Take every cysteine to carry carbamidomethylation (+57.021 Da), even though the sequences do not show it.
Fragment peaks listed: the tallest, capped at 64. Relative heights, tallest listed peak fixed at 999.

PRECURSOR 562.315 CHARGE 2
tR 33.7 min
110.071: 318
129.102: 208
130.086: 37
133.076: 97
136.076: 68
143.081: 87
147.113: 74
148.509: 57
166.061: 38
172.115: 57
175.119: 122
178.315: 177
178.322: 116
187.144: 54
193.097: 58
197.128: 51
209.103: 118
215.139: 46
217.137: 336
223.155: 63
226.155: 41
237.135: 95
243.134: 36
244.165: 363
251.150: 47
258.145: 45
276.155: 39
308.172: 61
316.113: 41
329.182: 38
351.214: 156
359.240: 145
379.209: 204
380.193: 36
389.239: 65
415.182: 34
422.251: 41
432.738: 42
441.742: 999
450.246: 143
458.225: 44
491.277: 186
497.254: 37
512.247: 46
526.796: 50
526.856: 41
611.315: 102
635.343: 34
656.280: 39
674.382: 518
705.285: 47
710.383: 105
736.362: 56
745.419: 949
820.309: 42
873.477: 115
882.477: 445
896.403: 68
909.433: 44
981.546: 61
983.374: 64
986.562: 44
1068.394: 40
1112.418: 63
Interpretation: AAVHALSDALR [99%]
Mods: none | Calculated mass: 1122.6146 Da | Matched intensity: 59% | Bonds covered: 7 of 10 | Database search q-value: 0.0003 | Residues whose order the peaks leave open: L6-D8, A9-L10
Ions assigned:
441.742,y8^2
745.419,y7
674.382,y6
882.477,y8
110.071,Imm-H
379.209,b4
491.277,y9^2
351.214,a4
359.240,y3
450.246,b5
175.119,y1
209.103,int HA
237.135,int VH
143.081,b2
981.546,y9
308.172,int AVH
526.796,y10^2
432.738,y8-H2O^2
422.251,a5
329.182,y6-NH3^2
Looks chimeric with: MLEAKEYDDACDPK/3 at m/z 562.24, with y1 147.113, y2 244.165, y6 705.285, y7 820.309, y8 983.374, y9 1112.418

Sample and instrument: The sample: organism: Homo sapiens; method: Orbitrap Fusion Lumos, trypsin digest, EThcD. Proteins were digested with trypsin. The fragmentation method was HCD.